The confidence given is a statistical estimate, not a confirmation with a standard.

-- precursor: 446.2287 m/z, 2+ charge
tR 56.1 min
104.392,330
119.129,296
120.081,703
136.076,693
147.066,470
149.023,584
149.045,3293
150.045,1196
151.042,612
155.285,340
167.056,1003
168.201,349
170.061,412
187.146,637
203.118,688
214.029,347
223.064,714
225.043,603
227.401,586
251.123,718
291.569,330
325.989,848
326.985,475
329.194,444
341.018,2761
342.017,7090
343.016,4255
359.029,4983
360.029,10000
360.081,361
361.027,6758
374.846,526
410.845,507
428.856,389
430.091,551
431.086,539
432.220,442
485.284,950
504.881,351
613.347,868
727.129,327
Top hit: FMQGVPGR (prob. 90%)
Modified residues: none; Theoretical neutral mass: 890.4433 Da; Error: -0.5 ppm; Source protein: Endonuclease MutS2 (mutS2, Q04M67); Protein positions: 474-481; Taxon: Streptococcus pneumoniae; Residues the ladder does not order: F1-M2, G4-V5, P6-R8
Peak identities:
m/z 120.081: immonium F
m/z 251.123: a2
m/z 329.194: y3
m/z 485.284: y5
m/z 613.347: y6

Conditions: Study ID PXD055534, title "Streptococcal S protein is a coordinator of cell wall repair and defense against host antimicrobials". The sample derives from Streptococcus pneumoniae D39. Recorded for this sample: strain: D39; material: cell lysate; medium: C+Y medium; time: exponential phase (OD600 0.2); extract: GFP-Trap pull-down. The digest was prepared with trypsin. Mass spectrometer: Orbitrap Exploris 480.